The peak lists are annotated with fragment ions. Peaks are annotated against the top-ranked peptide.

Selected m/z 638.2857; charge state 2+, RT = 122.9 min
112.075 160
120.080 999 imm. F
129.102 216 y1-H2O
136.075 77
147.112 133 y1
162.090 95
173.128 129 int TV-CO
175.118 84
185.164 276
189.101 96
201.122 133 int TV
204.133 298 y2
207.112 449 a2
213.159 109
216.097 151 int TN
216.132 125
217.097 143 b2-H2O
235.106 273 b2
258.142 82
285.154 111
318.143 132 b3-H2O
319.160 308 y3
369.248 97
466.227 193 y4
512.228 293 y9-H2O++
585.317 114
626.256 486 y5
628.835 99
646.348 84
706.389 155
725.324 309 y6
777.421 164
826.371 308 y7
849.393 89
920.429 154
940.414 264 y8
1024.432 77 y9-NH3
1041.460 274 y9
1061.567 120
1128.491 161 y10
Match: FSTNTVC[+57.0215]FN[+0.9840]GK [very high]
Mods: carbamidomethylation on C7 and deamidation on N9
Monoisotopic mass: 1274.5601 Da
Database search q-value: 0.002
Order not fixed by the main ion series: none

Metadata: The digesting enzyme was trypsin. Recorded with HCD fragmentation (instrument: Q Exactive).